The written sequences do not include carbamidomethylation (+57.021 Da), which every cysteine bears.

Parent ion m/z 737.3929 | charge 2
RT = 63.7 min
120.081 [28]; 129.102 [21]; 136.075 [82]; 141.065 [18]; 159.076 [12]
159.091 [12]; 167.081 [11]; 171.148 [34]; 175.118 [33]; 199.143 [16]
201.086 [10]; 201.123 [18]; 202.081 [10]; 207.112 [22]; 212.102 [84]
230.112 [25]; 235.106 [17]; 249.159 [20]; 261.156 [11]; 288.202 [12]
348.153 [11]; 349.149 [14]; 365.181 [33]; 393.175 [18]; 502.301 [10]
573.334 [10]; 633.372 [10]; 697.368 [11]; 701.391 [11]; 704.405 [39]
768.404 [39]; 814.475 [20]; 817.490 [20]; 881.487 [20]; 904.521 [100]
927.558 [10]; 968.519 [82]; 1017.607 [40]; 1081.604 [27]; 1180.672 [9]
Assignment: GTAYISIAM[Oxidation]YVIR (confidence 99%)
Precursor error: +1.0 ppm
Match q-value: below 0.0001
Stretches of unproven order: G1-T2, M9-V11
Peak identities: immonium Y (136.075) | b_2-H2O (141.065) | b_2 (159.076) | y_1 (175.118) | IS internal (201.123) | AY-CO internal (207.112) | b_3-H2O (212.102) | b_3 (230.112) | AY internal (235.106) | y_2 (288.202) | a_4 (365.181) | b_4 (393.175) | y_5-CH4SO (633.372) | y_5 (697.368) | y_6-CH4SO (704.405) | y_6 (768.404) | y_7-CH4SO (817.490) | y_7 (881.487) | y_8-CH4SO (904.521) | y_8 (968.519) | y_9-CH4SO (1017.607) | y_9 (1081.604) | y_10-CH4SO (1180.672)
Probably mixed in: VVSNFIIQALQNK, charge 2, m/z 737.42; its peaks: b_2 (199.143) | y_2 (261.156) | y_5 (573.334) | y_6 (701.391) | y_7 (814.475) | y_8 (927.558)

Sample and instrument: Sample: Phaeodactylum tricornutum. Sample details: material: cells. Protein digestion was performed with trypsin. Instrument for these spectra: Q Exactive Plus.